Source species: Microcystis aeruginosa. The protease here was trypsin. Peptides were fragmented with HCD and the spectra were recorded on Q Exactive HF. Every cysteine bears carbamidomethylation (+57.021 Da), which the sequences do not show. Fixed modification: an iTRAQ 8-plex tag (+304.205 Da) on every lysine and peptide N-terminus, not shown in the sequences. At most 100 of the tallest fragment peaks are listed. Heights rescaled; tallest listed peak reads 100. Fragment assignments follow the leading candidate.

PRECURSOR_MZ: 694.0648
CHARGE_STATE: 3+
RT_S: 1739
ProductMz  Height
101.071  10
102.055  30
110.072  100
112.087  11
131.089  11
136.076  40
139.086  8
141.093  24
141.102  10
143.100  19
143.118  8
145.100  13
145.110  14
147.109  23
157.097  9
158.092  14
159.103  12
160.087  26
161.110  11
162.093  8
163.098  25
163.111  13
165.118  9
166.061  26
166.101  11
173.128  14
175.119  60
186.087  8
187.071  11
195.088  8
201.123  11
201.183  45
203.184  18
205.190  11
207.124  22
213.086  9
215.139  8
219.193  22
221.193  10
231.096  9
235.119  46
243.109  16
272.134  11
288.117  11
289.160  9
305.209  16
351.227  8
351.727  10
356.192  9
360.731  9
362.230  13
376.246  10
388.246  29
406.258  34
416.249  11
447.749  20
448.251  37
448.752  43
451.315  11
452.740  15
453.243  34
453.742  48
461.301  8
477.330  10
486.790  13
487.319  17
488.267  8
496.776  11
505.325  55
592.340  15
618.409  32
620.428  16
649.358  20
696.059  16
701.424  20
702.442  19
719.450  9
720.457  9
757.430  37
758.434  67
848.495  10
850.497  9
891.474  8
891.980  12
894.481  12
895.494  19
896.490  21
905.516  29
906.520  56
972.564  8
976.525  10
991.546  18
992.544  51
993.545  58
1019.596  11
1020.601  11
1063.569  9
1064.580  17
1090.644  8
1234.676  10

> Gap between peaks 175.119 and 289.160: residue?
The observed gap, 114.041, agrees with the residue mass of asparagine (N), 114.043.

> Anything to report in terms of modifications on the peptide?
The answer is no.

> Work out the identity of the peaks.
y1 +R 175.119, y2 +N 289.160, y7 757.430, y8 +H 894.481, y8++ 447.749, y9 +P 991.546, b1 +T 406.258, b2 +V 505.325, b3 +L 618.409, b4 +T 719.450, b5 +E 848.495, b6 +G 905.516, y1-NH3 158.092, y2-NH3 272.134, b2-H2O 487.319, a2 477.330, internal GGQ 243.109, internal TEG 288.117, internal GGQL 356.192, imm. Q 101.071, imm. E 102.055, imm. H 110.072, imm. R-NH3 112.087, intact tag 305.209

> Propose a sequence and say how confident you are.
TVLTEGIAPHGGQLINR
Est. probability: 99%

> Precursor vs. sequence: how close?
The calculated m/z is 694.0654, so the error is -0.9 ppm.

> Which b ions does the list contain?
b1, b2, b3, b4, b5 and b6.